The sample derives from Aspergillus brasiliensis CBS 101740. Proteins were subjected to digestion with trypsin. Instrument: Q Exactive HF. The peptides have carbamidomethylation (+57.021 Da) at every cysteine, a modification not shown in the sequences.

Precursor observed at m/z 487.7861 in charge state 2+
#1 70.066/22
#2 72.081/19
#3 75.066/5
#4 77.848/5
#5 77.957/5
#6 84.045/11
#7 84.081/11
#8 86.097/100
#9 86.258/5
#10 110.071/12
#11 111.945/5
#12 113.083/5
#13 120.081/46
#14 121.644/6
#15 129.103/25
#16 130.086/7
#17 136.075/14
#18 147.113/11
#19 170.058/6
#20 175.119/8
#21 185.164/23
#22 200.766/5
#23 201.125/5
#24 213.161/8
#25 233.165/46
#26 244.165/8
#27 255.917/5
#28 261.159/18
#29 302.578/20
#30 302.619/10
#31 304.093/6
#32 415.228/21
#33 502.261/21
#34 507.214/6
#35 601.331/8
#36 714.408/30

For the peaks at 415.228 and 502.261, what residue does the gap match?
The residue mass of serine (S) is 87.032, which matches the gap of 87.033.

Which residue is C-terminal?
Lysine, K.

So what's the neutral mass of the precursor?
With 1.00728 as the proton mass, (m/z − 1.00728) × 2 = 973.558 Da.

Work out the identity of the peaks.
147.113	y(1) +K
415.228	y(4) +PNG
502.261	y(5) +S
601.331	y(6) +V
714.408	y(7) +L
261.159	b(2) +FI
129.103	y(1)-H2O
130.086	y(1)-NH3
233.165	a(2)
185.164	internal-LV-CO
213.161	internal-LV
70.066	imm(P)
72.081	imm(V)
84.081	imm(K-NH3)
86.097	imm(L/I)
120.081	imm(F)

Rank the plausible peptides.
FILVSPNGK [99%]